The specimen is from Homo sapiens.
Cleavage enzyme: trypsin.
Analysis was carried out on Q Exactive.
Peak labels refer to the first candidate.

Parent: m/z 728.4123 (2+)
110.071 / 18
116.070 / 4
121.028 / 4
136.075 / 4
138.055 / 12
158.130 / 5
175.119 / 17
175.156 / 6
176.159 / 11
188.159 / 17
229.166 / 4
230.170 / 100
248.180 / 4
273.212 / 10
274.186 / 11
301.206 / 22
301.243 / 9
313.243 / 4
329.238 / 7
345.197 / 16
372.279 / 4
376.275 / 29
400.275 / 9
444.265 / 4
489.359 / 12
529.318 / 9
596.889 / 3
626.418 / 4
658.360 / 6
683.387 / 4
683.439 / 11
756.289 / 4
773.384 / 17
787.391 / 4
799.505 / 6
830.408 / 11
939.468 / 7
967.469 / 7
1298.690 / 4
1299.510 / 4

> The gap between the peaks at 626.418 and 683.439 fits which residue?
The residue mass of glycine (G) is 57.021, which matches the gap of 57.021.

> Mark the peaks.
376.275 (y1), 489.359 (y2), 626.418 (y3), 683.439 (y4), 301.206 (b1), 400.275 (b2), 529.318 (b3), 658.360 (b4), 773.384 (b5), 830.408 (b6), 967.469 (b7), 273.212 (a1), 372.279 (a2), 939.468 (a7), 110.071 (imm H), 230.170 (whole tag)

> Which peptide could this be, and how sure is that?
(+229.16)-AVEEDGHLK(+229.16) [confident]